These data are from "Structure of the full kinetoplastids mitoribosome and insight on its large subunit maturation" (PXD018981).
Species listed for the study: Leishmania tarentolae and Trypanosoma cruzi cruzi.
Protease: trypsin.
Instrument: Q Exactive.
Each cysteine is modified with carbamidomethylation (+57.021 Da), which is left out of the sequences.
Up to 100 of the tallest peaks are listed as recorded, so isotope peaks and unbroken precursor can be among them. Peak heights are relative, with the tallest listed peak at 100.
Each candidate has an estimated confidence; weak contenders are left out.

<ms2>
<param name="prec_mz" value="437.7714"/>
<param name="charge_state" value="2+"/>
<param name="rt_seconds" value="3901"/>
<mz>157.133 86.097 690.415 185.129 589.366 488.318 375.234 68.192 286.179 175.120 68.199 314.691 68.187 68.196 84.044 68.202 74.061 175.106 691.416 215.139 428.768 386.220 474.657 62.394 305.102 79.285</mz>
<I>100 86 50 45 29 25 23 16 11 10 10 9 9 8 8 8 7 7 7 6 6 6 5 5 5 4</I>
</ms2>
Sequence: ALTTLTVR, 98%
Modified residues: none | Chemical formula: C38H71N11O12 | Intensity explained: 80% | Bonds covered: 5 of 7 | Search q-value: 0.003 | Neutral mass: 873.528 Da | Residues the ladder does not order: A1-L2, T6-V7
Matched peaks: immonium T 74.061; immonium L/I 86.097; a2 157.133; y1 175.120; b2 185.129; LT internal 215.139; b3 286.179; y3 375.234; parent-H2O^2 428.768; y4 488.318; y5 589.366; y6 690.415; y6 13C 691.416